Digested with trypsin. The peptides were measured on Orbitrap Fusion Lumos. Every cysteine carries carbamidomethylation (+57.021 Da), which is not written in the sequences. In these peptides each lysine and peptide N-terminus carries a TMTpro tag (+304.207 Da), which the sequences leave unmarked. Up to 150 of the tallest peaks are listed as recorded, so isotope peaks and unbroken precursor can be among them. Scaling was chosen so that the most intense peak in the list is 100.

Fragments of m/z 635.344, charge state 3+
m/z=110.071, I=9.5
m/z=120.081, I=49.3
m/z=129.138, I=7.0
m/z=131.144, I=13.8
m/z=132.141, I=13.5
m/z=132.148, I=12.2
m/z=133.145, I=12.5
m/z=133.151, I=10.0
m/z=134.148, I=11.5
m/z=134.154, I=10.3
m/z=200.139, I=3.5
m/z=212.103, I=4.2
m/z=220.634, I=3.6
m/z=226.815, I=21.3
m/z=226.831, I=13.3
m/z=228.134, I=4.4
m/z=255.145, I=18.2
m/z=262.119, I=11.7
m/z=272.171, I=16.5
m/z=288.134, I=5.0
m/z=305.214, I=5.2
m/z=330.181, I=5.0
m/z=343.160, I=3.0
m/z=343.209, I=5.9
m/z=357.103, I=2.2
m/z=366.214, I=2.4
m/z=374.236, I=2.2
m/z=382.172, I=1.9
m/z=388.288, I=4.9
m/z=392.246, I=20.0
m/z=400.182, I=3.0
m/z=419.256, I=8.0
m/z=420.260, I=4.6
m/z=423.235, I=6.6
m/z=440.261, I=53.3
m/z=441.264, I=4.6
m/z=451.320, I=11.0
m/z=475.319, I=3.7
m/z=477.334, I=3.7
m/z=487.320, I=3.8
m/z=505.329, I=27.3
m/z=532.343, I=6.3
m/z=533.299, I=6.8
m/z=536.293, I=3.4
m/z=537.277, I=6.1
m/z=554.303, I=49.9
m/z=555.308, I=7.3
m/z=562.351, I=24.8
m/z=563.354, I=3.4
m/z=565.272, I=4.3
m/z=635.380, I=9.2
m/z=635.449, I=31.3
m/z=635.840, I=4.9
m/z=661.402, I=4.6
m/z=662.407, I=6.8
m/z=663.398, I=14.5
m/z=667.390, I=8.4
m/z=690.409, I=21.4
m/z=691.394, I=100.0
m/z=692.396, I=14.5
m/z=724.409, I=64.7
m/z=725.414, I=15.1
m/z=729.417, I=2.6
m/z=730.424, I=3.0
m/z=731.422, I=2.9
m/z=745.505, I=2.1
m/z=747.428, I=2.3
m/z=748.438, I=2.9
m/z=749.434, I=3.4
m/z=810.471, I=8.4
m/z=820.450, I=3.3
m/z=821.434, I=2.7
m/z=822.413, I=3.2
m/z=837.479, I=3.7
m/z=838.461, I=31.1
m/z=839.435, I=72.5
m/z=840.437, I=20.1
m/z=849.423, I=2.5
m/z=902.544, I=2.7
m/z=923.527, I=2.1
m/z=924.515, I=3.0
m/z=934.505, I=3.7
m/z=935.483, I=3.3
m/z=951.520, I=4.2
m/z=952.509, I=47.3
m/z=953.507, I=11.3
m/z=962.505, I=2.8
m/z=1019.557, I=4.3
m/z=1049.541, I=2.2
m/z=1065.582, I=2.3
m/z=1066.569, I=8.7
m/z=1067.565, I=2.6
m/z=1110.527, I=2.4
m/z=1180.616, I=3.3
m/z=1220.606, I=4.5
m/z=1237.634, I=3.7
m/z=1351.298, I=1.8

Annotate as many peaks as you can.
120.08 F immonium
129.14 reporter ion
131.14 reporter ion
132.14 reporter ion
132.15 reporter ion
133.15 reporter ion
133.15 reporter ion
134.15 reporter ion
134.15 reporter ion
200.14 int NL-CO
212.10 int NP
220.63 y4++
228.13 int NL
255.15 y2-NH3
262.12 int FN
272.17 y2
305.21 whole tag
343.16 int NLD
343.21 y3
392.25 b1
400.18 int NLDG
423.24 y4-NH3
440.26 y4
441.26 y4 isotope
477.33 a2
487.32 b2-H2O
505.33 b2
537.28 y5-NH3
554.30 y5
555.31 y5 isotope
562.35 b3
563.35 b3 isotope
663.40 a4
667.39 y6
691.39 b4
692.40 b4 isotope
724.41 y7
725.41 y7 isotope
810.47 a5
820.45 b5-H2O
821.43 b5-NH3
822.41 y8-NH3
838.46 b5
839.44 y8
840.44 y8 isotope
924.52 a6
935.48 b6-NH3
952.51 b6
953.51 b6 isotope
1049.54 y10-NH3
1065.58 b7
1066.57 y10
1067.57 y10 isotope
1180.62 b8
1220.61 b9-NH3
1237.63 b9

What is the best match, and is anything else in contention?
1) SLGQ[Deamidated]FNLDGINPAPR (98%)